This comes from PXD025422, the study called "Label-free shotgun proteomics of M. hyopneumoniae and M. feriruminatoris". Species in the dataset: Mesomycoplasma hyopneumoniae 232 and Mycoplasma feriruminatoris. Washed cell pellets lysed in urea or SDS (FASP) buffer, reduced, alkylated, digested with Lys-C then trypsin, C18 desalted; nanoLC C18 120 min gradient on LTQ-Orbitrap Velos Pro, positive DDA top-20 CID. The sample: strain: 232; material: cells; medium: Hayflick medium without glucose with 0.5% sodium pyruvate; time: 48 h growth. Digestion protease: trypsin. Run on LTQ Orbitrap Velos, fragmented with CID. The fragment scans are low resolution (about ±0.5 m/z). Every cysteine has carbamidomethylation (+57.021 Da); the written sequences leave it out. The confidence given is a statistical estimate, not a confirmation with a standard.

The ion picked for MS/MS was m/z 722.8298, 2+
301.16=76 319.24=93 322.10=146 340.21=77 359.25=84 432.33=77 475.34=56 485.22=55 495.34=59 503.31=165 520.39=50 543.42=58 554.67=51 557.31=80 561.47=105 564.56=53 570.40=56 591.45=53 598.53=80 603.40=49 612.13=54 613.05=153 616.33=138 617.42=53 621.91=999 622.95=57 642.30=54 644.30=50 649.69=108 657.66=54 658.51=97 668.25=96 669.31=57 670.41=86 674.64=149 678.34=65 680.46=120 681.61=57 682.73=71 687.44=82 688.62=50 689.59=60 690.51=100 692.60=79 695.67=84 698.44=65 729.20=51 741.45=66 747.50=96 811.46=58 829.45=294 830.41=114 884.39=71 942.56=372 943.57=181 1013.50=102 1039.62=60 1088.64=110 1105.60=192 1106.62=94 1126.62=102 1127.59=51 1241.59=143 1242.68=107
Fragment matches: 319.24: y3, 432.33: y4, 561.47: y5, 698.44: y6, 829.45: y7, 942.56: y8, 1105.60: y9, 1242.68: y10, 621.91: y10++, 340.21: b3, 503.31: b4, 616.33: b5, 747.50: b6, 884.39: b7, 1013.50: b8, 1126.62: b9, 1241.59: b10, 301.16: y3-H2O, 543.42: y5-H2O, 680.46: y6-H2O, 811.46: y7-H2O, 1088.64: y9-NH3, 613.05: y10-H2O++, 670.41: y11-H2O++, 322.10: b3-H2O, 485.22: b4-H2O, 475.34: a4, 617.42: b5 isotope, 681.61: y6-H2O isotope, 830.41: y7 isotope, 943.57: y8 isotope, 1106.62: y9 isotope, 1127.59: b9 isotope
Peptide candidates: {"SDHYLMHEIDGK": "confident, 99%"}
Mods: none
Elemental formula: C62H93N17O21S
Intensity explained: 68%
Bonds covered: 9 of 11
Organism: Mesomycoplasma hyopneumoniae